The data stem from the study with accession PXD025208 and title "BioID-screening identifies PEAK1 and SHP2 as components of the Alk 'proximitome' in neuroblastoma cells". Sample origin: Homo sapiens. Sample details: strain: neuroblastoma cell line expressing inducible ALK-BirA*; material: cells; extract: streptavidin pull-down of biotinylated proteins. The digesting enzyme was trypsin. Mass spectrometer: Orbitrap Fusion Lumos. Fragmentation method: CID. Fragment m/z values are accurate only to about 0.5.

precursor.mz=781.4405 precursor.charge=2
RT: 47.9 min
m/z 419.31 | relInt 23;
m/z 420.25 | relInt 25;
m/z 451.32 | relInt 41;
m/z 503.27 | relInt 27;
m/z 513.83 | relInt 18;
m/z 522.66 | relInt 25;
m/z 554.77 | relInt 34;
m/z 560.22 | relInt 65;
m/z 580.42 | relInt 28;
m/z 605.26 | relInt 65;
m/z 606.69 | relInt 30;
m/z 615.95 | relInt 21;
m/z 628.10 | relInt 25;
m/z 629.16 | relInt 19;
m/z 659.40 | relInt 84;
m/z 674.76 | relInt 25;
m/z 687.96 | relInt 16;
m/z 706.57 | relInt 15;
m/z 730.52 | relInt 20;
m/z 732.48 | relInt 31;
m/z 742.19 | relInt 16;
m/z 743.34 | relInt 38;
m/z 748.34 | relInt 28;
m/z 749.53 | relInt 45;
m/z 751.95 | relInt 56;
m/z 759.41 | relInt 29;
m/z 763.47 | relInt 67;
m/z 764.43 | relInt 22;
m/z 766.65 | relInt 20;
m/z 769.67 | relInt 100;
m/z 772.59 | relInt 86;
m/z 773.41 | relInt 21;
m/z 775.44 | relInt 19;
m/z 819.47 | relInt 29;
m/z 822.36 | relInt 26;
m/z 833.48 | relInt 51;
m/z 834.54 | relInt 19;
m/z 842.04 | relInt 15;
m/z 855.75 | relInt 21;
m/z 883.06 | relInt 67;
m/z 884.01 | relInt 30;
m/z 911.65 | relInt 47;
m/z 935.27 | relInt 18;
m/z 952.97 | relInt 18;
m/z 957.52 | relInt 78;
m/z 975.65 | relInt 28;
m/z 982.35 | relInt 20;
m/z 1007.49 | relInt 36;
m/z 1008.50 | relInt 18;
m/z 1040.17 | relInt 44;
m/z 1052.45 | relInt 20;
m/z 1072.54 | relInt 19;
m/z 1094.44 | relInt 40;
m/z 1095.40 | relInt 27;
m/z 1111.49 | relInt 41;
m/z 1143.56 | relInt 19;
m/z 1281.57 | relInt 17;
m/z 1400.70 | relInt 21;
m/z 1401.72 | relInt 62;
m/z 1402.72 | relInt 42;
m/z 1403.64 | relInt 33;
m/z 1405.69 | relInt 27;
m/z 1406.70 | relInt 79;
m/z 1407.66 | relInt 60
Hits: {"(+304.21)-NADTLYEK(+304.21)": "very high"}
PTMs: a TMTpro tag on the N-terminus and a TMTpro tag on K8
Elemental formula: C57[13C]14H114N12[15N]4O22
Monoisotopic mass: 1560.8645 Da
Error: +1.3 ppm
Backbone bonds with an ion: 6 of 7
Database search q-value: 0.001
Observed mass: 1560.866 Da
Fragment ions:
m/z 451.32: y1
m/z 580.42: y2
m/z 743.34: y3
m/z 957.52: y5
m/z 1072.54: y6
m/z 1143.56: y7
m/z 419.31: b1
m/z 605.26: b3
m/z 819.47: b5
m/z 982.35: b6
m/z 1111.49: b7
m/z 1094.44: b7-NH3
m/z 772.59: parent-H2O^2
m/z 1095.40: b7-NH3 isotope